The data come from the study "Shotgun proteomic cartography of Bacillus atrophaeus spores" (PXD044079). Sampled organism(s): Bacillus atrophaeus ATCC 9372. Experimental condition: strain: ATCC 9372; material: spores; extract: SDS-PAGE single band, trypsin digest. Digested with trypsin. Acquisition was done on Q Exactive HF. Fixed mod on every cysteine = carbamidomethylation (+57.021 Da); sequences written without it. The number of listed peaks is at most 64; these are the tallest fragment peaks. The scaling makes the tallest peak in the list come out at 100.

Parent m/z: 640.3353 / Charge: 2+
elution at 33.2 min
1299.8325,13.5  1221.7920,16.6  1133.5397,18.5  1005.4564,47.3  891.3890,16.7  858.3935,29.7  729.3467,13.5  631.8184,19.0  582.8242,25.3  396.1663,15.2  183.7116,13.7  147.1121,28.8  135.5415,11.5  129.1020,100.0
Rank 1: DRNLTEEFKK
Confidence: firm, 99%
Calculated monoisotopic mass: 1278.6568 Da; Matched intensity: 76%; Backbone bonds with an ion: 5 of 9; Species: Bacillus atrophaeus; Stretches of unproven order: R2-E6
Peak annotations:
129.1020  y(1)-H2O
1005.4564  b(8)
858.3935  b(7)
147.1121  y(1)
582.8242  y(9) 2+
631.8184  prec-NH3 2+
1133.5397  b(9)
729.3467  b(6)